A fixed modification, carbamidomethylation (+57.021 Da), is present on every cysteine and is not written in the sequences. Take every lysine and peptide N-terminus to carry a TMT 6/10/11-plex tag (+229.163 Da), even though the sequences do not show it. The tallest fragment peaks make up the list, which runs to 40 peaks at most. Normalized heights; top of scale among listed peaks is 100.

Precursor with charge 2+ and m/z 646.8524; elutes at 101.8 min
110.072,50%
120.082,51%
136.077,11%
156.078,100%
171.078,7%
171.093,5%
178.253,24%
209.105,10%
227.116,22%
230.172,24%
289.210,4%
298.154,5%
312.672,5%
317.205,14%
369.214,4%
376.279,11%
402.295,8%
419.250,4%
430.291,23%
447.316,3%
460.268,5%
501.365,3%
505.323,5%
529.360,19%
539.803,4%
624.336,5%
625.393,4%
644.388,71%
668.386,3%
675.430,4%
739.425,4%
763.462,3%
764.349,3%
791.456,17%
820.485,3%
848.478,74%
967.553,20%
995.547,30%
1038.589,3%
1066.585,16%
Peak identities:
156.078  y1 +H
227.116  y2 +A
298.154  y3 +A
764.349  y7
317.205  b1 +S
430.291  b2 +L
529.360  b3 +V
644.388  b4 +D
791.456  b5 +F
848.478  b6 +G
995.547  b7 +F
1066.585  b8 +A
209.105  y2-H2O
289.210  a1
402.295  a2
501.365  a3
763.462  a5
820.485  a6
967.553  a7
1038.589  a8
110.072  imm H
120.082  imm F
230.172  intact tag
Best match: SLVDFGFAAH [99%]
Modifications: only the fixed ones
Bond coverage: 9 of 9
Protein: Dihydroorotase, multifunctional complex type (Dhaf_1798, B8FQF4)
Position in protein: 114-123
Organism: Desulfitobacterium hafniense
Measured neutral mass: 1291.690 Da
Residues the ladder does not order: none

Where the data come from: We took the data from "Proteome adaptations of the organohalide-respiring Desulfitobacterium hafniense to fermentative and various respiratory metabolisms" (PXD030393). Organism: Desulfitobacterium hafniense DCB-2. Conditions of this sample: strain: DCB-2; material: cells; extract: OFF-Gel peptide fraction; fraction: 05. The digest was prepared with trypsin. The instrument in this experiment was Orbitrap Fusion Lumos; ions were fragmented by HCD.